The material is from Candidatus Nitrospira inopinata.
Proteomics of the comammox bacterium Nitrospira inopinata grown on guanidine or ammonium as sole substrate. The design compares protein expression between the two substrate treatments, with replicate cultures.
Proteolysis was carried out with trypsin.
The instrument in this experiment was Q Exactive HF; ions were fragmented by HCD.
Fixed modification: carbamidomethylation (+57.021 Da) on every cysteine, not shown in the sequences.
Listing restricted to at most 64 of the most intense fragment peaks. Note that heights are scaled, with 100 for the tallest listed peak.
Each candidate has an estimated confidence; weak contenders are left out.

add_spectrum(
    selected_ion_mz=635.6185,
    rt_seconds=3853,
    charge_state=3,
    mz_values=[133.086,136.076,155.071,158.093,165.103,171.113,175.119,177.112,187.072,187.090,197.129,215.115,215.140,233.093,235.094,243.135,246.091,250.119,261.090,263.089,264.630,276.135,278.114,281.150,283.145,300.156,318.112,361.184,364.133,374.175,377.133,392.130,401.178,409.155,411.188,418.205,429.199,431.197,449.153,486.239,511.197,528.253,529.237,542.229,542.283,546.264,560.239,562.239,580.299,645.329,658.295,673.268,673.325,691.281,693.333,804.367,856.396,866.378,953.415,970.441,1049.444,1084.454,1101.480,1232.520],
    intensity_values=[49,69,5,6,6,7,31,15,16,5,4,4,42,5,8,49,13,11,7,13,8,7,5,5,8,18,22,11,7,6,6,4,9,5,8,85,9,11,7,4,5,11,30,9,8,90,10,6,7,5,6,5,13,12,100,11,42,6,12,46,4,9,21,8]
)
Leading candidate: IEIGEMMMNYFQGGER
Confidence in the match: 99%
Modified residues: none | Monoisotopic mass: 1903.8267 Da | Precursor mass error: +3.7 ppm | Explained intensity: 82% | Bond coverage: 11 of 15 | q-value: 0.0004 | Source protein: DUF4168 domain-containing protein (NITINOP_3321, A0A0S4KVZ7) | Location: 37-52 | Species: Candidatus Nitrospira | Measured neutral mass: 1903.834 Da
What each peak is: 136.076 immonium Y | 158.093 y1-NH3 | 171.113 int IG | 175.119 y1 | 187.072 int GE | 215.140 a2 | 235.094 int MM-CO | 243.135 b2 | 246.091 int MN | 250.119 int NY-CO | 261.090 int EM | 263.089 int MM | 264.630 y5-H2O^2+ | 276.135 int FQ | 278.114 int NY | 300.156 int EIG | 318.112 int GEM | 361.184 y3 | 377.133 int MMN | 392.130 int EMM | 401.178 y4-NH3 | 409.155 int MNY | 418.205 y4 | 429.199 int EIGE | 431.197 int IGEM | 449.153 int GEMM | 528.253 y5-H2O | 529.237 y5-NH3 | 542.283 b5 | 546.264 y5 | 645.329 a6 | 673.325 b6 | 693.333 y6 | 804.367 b7 | 856.396 y7 | 953.415 y8-NH3 | 970.441 y8 | 1049.444 b9 | 1084.454 y9-NH3 | 1101.480 y9 | 1232.520 y10